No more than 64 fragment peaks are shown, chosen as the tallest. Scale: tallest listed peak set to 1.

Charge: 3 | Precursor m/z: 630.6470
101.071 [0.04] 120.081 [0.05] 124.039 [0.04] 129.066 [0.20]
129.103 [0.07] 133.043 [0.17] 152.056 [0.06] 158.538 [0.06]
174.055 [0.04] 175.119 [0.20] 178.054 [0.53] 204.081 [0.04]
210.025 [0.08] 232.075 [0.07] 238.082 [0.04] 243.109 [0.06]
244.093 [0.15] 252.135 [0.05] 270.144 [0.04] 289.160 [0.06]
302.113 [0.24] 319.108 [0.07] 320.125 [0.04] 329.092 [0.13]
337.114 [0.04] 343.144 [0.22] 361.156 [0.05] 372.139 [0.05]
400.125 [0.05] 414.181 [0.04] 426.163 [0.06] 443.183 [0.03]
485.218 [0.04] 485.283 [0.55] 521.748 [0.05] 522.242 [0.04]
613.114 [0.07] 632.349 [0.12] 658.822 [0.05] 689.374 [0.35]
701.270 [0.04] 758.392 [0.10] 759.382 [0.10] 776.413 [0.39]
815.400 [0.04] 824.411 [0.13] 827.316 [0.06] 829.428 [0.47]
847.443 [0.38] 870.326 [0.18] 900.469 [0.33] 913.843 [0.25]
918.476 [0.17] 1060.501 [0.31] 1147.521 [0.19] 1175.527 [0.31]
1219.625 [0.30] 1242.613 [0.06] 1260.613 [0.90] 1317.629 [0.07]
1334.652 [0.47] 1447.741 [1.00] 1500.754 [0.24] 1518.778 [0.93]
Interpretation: GANEAIDFNDELRNRR
Match confidence: probable
Modifications: none
Mass error: +2.7 ppm
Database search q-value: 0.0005
Source protein: Lysine--tRNA ligase, heat inducible (lysU, P0A8N6)
Residues the ladder does not order: G1-A2, F8-R15
Labelled peaks: a2 = 101.071 | immonium F = 120.081 | b2 = 129.066 | y1 = 175.119 | b3 = 243.109 | b5-NH3 = 426.163 | b5 = 443.183 | y10-H2O++ = 658.822 | y13-H2O++ = 815.400 | y13++ = 824.411 | y9 = 1219.625 | y10-NH3 = 1317.629 | y10 = 1334.652 | y11 = 1447.741 | y12-H2O = 1500.754 | y12 = 1518.778

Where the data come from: This sample is of Escherichia coli origin. Sample details: strain: chi1488 (minicell-producing); material: minicells (cell poles); extract: anti-GFP pull-down of MS2-GFP-bound RNA, on-bead tryptic digest. Digestion was done with trypsin. Note that the instrument was Q Exactive Plus. The software merged each recognised isotope cluster into one peak at charge 1.